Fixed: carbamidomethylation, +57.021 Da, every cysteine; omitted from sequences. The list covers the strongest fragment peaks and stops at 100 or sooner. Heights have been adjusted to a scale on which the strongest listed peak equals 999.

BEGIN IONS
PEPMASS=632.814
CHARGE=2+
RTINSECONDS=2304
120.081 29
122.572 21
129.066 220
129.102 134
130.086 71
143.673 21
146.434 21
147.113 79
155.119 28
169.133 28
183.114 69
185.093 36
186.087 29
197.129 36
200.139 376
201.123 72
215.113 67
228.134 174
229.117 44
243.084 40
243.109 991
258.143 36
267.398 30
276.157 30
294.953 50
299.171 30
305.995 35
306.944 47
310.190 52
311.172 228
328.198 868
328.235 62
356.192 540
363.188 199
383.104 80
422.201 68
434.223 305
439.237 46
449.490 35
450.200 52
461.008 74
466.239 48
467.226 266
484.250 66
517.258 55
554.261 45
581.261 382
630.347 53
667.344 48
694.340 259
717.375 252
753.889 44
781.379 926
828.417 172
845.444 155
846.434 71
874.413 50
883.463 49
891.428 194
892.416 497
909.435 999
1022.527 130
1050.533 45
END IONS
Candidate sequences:
* GANIQSIM(ox)ASEK | 99%
Modifications: oxidation on M8; Molecular formula: C51H89N15O20S; Monoisotopic mass: 1263.6129 Da; Share of listed intensity explained: 82%; Species: Homo sapiens; Order not shown by the fragments: G1-A2
Labelled peaks: 129.066 -> b2, 129.102 -> y1-H2O, 130.086 -> y1-NH3, 147.113 -> y1, 183.114 -> internal SI-H2O, 186.087 -> internal AN, 200.139 -> internal NI-CO, 201.123 -> internal SI, 215.113 -> a3, 228.134 -> internal NI, 243.109 -> b3, 258.143 -> y2-H2O, 276.157 -> y2, 299.171 -> internal ANI, 328.198 -> a4, 356.192 -> b4, 363.188 -> y3, 434.223 -> y4, 466.239 -> b5-H2O, 467.226 -> b5-NH3, 484.250 -> b5, 554.261 -> b6-NH3, 581.261 -> y5, 630.347 -> y6-CH4SO, 667.344 -> b7-NH3, 694.340 -> y6, 717.375 -> y7-CH4SO, 781.379 -> y7, 891.428 -> y8-H2O, 892.416 -> y8-NH3, 909.435 -> y8, 1022.527 -> y9

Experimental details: Sample origin: Homo sapiens. Fragmentation | HCD.